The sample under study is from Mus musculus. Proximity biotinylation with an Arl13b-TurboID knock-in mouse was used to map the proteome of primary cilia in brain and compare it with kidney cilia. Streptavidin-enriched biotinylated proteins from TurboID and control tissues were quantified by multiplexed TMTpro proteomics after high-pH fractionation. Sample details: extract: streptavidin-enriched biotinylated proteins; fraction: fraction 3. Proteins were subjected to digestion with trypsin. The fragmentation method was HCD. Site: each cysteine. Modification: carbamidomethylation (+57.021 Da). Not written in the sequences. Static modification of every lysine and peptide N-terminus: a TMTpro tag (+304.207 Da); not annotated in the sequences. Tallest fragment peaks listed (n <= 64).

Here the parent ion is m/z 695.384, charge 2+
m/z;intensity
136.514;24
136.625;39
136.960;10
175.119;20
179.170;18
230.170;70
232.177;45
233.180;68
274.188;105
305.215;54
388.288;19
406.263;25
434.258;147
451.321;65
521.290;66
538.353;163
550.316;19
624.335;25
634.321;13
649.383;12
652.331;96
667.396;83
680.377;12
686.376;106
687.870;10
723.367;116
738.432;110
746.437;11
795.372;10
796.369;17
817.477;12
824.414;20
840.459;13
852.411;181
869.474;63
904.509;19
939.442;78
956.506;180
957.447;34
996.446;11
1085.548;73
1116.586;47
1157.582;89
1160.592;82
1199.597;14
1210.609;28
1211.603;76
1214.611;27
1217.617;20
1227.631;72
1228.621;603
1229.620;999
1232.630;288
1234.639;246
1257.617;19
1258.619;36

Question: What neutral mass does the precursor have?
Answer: 1388.753 Da, where the mass equals 2 times (m/z − 1.00728).

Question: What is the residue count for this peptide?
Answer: The peptide is 7 residues long.

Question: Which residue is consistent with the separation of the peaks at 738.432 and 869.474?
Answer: Peak-to-peak difference 131.042; matches methionine (M), residue mass 131.040.

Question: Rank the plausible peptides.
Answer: ESMAESK (prob. 0.99)

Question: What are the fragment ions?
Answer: [(305.215, "intact tag"), (406.263, "a1"), (434.258, "b1"), (451.321, "y1"), (521.290, "b2"), (538.353, "y2"), (624.335, "a3"), (634.321, "b3-H2O"), (649.383, "y3-H2O"), (652.331, "b3"), (667.396, "y3"), (686.376, "precursor-H2O(2+)"), (723.367, "b4"), (738.432, "y4"), (824.414, "a5"), (852.411, "b5"), (869.474, "y5"), (939.442, "b6"), (956.506, "y6")]